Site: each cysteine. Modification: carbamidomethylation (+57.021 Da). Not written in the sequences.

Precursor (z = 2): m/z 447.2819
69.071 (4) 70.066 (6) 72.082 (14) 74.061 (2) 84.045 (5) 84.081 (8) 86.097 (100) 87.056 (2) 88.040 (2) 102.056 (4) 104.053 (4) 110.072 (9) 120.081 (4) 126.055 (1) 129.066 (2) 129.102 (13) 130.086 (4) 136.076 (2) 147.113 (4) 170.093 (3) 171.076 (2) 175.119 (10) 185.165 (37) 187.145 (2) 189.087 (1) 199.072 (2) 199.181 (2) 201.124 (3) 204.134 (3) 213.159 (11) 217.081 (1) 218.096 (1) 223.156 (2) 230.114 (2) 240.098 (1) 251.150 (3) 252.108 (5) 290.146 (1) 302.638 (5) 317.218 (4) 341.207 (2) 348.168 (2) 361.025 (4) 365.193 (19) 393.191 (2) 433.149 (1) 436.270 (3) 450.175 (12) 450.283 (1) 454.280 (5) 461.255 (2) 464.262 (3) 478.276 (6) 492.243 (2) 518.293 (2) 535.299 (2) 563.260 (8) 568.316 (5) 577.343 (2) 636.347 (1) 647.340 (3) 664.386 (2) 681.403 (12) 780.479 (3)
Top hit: IVINHIGK
Posterior probability: 0.99
Mods: none
Elemental formula: C41H72N12O10
Precursor error: -0.2 ppm
Share of listed intensity explained: 69%
Cleavages seen: 7 of 7
Taxon: Echinococcus multilocularis
Assignments:
69.071 (4)[n/a] 70.066 (6)[n/a] 72.082 (14)[imm V] 74.061 (2)[n/a] 84.045 (5)[n/a] 84.081 (8)[imm K-NH3] 86.097 (100)[imm L/I] 87.056 (2)[imm N] 88.040 (2)[n/a] 102.056 (4)[n/a] 104.053 (4)[n/a] 110.072 (9)[imm H] 120.081 (4)[n/a] 126.055 (1)[n/a] 129.066 (2)[n/a] 129.102 (13)[y1-H2O] 130.086 (4)[y1-NH3] 136.076 (2)[n/a] 147.113 (4)[y1] 170.093 (3)[n/a] 171.076 (2)[n/a] 175.119 (10)[n/a] 185.165 (37)[a2] 187.145 (2)[n/a] 189.087 (1)[n/a] 199.072 (2)[n/a] 199.181 (2)[n/a] 201.124 (3)[n/a] 204.134 (3)[y2] 213.159 (11)[b2] 217.081 (1)[n/a] 218.096 (1)[n/a] 223.156 (2)[int HI-CO] 230.114 (2)[n/a] 240.098 (1)[n/a] 251.150 (3)[int HI] 252.108 (5)[int NH] 290.146 (1)[n/a] 302.638 (5)[n/a] 317.218 (4)[y3] 341.207 (2)[y6^2] 348.168 (2)[n/a] 361.025 (4)[n/a] 365.193 (19)[int INH] 393.191 (2)[n/a] 433.149 (1)[n/a] 436.270 (3)[n/a] 450.175 (12)[n/a] 450.283 (1)[n/a] 454.280 (5)[y4] 461.255 (2)[n/a] 464.262 (3)[int VINH] 478.276 (6)[int INHI] 492.243 (2)[n/a] 518.293 (2)[n/a] 535.299 (2)[n/a] 563.260 (8)[n/a] 568.316 (5)[y5] 577.343 (2)[b5] 636.347 (1)[n/a] 647.340 (3)[n/a] 664.386 (2)[n/a] 681.403 (12)[y6] 780.479 (3)[y7]

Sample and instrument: This sample is of Echinococcus multilocularis origin. Conditions of this sample: material: metacestode vesicle tissue; method: nanoLC C18, Q Exactive, data-dependent label-free. Digestion was done with trypsin. MS2 fragmentation method: HCD.